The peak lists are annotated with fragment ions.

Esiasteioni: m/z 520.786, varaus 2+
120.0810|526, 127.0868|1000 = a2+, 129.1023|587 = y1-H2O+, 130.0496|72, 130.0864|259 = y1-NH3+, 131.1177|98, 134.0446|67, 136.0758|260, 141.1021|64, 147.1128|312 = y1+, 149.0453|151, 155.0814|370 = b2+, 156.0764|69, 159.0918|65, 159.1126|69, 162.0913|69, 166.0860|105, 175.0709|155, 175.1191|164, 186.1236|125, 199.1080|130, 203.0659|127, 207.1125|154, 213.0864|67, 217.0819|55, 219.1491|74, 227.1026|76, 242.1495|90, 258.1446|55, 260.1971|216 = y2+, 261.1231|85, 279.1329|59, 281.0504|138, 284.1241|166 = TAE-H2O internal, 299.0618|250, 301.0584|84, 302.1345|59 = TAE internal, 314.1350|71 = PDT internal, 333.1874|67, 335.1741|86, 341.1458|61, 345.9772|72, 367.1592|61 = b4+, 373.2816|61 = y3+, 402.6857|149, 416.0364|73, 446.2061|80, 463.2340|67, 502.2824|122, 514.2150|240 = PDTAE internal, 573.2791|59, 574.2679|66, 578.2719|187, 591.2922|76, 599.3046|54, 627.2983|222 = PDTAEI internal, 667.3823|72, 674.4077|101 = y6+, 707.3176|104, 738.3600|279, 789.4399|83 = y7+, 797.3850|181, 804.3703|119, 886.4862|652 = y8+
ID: GPPDTAEIIK, probability 99%
Modifications: none; Theoretical neutral mass: 1039.5550 Da; Bond coverage: 6 of 9; Specificity: one end was not made by the enzyme

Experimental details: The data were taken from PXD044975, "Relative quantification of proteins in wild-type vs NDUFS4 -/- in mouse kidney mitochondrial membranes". Organism: Mus musculus. The sample: material: kidney mitochondrial membranes; genotype: wild type; health: healthy; time: age 4-5 weeks. Protease for the digest: trypsin. MS instrument: Q Exactive HF | fragmentation: HCD.